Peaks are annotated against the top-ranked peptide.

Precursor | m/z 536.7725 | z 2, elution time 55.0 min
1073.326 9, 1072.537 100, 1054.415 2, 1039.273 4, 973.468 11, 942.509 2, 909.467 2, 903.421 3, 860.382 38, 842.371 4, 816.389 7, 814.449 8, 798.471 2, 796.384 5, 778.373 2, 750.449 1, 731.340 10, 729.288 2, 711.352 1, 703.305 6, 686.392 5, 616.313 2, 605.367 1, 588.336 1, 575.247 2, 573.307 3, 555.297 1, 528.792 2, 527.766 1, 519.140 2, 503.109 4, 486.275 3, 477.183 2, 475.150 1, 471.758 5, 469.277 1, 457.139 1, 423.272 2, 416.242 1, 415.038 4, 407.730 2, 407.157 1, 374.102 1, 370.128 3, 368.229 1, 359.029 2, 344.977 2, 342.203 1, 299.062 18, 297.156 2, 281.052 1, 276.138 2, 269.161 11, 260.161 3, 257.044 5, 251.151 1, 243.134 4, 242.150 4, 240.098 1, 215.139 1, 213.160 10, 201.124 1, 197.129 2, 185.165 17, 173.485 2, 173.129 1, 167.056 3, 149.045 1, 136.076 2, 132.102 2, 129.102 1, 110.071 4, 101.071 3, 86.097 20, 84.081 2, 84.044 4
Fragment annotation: 132.102 = y1 +L, 269.161 = y2 +H, 368.229 = y3 +V, 469.277 = y4 +T, 616.313 = y5 +M[+15.9949], 731.340 = y6 +D, 860.382 = y7 +E, 973.468 = y8 +L, 213.160 = b2 +VL, 342.203 = b3 +E, 251.151 = y2-H2O, 796.384 = y7-CH4SO, 842.371 = y7-H2O, 909.467 = y8-CH4SO, 185.165 = a2, 527.766 = prec-H2O++, 1072.537 = prec, 84.044 = imm E-H2O, 86.097 = imm L/I, 110.071 = imm H
Best match: VLEDM[+15.9949]TVHL
Match probability: 99%
PTMs: oxidation on M5
Formula: C46H77N11O16S
Theoretical neutral mass: 1071.5270 Da
Error: +3.2 ppm
Cleavages seen: 8 of 8
From protein: E3 ubiquitin-protein ligase HECTD3 (HECTD3, Q5T447)
Order not shown by the fragments: none
Probably mixed in: KM[+15.9949]PISLQQI (2+, m/z 537.31): 260.161 = y2, 276.138 = b2, 486.275 = b4, 573.307 = b5, 588.336 = y5, 686.392 = b6, 798.471 = y7, 814.449 = b7, 942.509 = b8

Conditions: Species of origin: Homo sapiens. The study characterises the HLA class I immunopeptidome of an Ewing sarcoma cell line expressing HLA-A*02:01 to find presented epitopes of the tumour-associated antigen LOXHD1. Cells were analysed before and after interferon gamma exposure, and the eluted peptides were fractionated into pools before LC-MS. Recorded for this sample: run type: fraction series; strain: SK-N-MC expressing HLA-A*02:01; material: cells; health: Ewing sarcoma; treatment: untreated; extract: HLA class I peptides (bb7.2 immunoprecipitation); fraction: 4. No protease digestion was performed before the peptides were measured. Note that the instrument was Orbitrap Fusion.